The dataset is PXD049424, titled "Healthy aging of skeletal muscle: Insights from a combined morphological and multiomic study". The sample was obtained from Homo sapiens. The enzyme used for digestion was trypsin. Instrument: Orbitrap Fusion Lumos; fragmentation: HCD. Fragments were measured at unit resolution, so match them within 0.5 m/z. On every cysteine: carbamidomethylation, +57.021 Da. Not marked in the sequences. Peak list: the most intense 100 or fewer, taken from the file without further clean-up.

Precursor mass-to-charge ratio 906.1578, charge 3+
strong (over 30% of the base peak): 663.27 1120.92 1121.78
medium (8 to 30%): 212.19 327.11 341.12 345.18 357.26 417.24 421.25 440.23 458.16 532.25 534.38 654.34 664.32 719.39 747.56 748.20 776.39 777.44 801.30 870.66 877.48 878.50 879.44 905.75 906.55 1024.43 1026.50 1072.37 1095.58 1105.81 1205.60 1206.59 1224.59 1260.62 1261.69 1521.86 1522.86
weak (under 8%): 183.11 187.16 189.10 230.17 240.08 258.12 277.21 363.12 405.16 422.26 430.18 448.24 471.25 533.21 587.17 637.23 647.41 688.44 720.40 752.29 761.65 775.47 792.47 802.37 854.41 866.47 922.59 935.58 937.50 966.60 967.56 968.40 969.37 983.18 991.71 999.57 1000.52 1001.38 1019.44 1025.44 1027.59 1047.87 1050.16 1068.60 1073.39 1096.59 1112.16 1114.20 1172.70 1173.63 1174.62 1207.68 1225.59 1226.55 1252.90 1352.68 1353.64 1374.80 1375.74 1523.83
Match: TSSSIPPIILLQFLHMAFPQFAEK as its M+1 isotope
Estimated confidence: 50%
Next best: TSSSIPPIILLQ[Deamidated]FLHMAFPQFAEK (prob. 35%)
A deamidated peptide is hard to tell from a heavier isotope of the unmodified one.
Observed mass: 2715.452 Da (M+1 peak)
Explained peaks for the first candidate: y19 2+ 1120.92 | y6 719.39 | y13 3+ 532.25 | b4-H2O 345.18 | y18 2+ 1072.37 | y10 1205.60 | y10 isotope 1206.59 | b5-H2O 458.16 | y8 937.50 | y6 isotope 720.40 | y9 1068.60 | y7 866.47 | b4 363.12 | b2 189.10 | b19 2+ 1047.87